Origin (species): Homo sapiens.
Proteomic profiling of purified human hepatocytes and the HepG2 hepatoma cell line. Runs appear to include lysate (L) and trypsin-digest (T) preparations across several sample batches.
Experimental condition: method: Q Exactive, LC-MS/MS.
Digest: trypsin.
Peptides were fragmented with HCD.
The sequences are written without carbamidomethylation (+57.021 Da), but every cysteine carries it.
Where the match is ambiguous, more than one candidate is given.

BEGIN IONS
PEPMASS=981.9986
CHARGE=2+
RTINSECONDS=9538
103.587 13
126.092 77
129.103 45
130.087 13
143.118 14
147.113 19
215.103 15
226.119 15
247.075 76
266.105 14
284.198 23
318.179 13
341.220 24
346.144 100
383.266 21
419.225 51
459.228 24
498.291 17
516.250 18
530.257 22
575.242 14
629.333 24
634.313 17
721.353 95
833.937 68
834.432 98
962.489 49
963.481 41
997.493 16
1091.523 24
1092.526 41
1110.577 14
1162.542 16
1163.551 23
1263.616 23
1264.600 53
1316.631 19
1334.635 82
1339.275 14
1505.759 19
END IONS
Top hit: MDVLK[+42.0106]ATAEQISSQTGNK (99%)
Molecular formula: C81H139N23O31S
Calculated monoisotopic mass: 1961.9728 Da
Bonds covered: 13 of 17
Taxon: Homo sapiens
Order not fixed by the main ion series: M1-D2, T7-A8, S13-Q14, G16-N17
Fragment annotation: b3 at 346.144, y8 at 834.432, y7 at 721.353, K(ac)-NH3 immonium at 126.092, b2 at 247.075, y4 at 419.225, y9 at 962.489, y1-H2O at 129.103, b5 at 629.333, b4 at 459.228, y10 at 1091.523, int. LK[+42.0106] at 284.198, y12 at 1263.616, y5-NH3 at 530.257, int. VLK[+42.0106] at 383.266, y1 at 147.113, int. DVLK[+42.0106] at 498.291, y6 at 634.313, int. DV at 215.103, K(ac) immonium at 143.118, y1-NH3 at 130.087, y3 at 318.179